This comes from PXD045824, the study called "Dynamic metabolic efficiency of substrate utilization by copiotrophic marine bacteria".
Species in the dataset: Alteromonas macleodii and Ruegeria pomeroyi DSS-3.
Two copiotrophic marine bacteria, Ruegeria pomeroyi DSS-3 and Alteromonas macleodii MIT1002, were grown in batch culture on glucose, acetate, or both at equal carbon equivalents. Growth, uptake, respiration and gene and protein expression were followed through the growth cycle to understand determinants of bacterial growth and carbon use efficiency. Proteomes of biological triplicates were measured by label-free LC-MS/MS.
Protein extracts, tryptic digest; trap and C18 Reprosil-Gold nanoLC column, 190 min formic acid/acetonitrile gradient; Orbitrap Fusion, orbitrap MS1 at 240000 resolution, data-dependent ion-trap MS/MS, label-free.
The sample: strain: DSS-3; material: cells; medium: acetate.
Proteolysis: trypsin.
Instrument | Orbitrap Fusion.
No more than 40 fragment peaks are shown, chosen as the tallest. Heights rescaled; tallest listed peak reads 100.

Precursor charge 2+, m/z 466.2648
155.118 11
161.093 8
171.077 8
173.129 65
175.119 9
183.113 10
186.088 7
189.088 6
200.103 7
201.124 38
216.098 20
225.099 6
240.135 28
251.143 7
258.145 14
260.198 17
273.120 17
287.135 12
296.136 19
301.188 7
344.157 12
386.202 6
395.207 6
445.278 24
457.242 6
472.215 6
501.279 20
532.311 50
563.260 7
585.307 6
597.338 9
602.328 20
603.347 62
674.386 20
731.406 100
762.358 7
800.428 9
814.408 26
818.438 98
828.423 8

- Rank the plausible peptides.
  1) LSGAASGQLK (firm)

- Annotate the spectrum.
  y8 at 731.41 | y9 at 818.44 | a2 at 173.13 | y6 at 603.35 | y5 at 532.31 | b2 at 201.12 | b3-18 at 240.14 | y4 at 445.28 | y7 at 674.39 | internal SGA at 216.10 | y2 at 260.20 | internal SGQ at 273.12 | b3 at 258.15 | internal ASGQ at 344.16 | internal SGAA at 287.14 | b2-18 at 183.11 | y9-18 at 800.43 | internal GQ at 186.09 | internal GAA at 200.10 | internal SGQL at 386.20

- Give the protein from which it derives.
  AsmA family protein (SPO0945, Q5LUV7, Ruegeria pomeroyi), residues 446 to 455.

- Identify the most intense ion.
  The peak at m/z 731.406 belongs to y8, i.e. the last 8 residues (GAASGQLK), charge 1+.

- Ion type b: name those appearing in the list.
  b2 and b3.